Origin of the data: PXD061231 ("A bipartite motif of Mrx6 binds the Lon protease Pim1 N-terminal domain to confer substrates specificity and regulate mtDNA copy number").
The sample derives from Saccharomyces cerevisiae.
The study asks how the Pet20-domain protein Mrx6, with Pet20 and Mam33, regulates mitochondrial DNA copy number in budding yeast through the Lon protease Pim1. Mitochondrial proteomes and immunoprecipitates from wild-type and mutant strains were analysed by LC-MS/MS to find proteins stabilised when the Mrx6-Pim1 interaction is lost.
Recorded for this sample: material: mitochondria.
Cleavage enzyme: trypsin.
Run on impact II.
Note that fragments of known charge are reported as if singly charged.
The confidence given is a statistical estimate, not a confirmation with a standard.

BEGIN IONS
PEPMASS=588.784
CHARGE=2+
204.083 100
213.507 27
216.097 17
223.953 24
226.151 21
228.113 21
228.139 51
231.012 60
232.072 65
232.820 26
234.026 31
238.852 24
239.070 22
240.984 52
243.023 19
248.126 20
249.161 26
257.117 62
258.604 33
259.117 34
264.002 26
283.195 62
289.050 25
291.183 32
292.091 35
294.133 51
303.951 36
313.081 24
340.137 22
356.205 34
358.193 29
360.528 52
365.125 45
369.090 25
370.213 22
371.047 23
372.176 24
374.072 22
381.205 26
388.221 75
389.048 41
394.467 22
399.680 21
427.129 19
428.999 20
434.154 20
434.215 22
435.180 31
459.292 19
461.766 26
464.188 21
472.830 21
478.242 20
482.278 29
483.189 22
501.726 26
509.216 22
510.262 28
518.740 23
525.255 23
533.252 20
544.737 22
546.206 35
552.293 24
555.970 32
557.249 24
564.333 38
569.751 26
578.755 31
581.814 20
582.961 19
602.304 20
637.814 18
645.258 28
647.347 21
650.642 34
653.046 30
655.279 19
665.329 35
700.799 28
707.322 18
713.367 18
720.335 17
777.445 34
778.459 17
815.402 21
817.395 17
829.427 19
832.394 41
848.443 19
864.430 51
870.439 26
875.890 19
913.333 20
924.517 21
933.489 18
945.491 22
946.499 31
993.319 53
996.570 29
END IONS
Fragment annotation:
y4	388.221
y6	602.304
y8	832.394
y9	945.491
b2	232.072
y4-H2O	370.213
b5-H2O	557.249
a2	204.083
Best match: C[+57.0215]ALTEDVPSGK
Confidence: 90%
Modifications: carbamidomethylation on C1
Formula: C48H81N13O19S
Calculated monoisotopic mass: 1175.5492 Da
Bond coverage: 4 of 10
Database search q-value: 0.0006
Protein's organism: Saccharomyces cerevisiae
Precursor neutral mass: 1175.553 Da
Order not fixed by the main ion series: C1-A2, T4-E5, D6-V7, P8-K11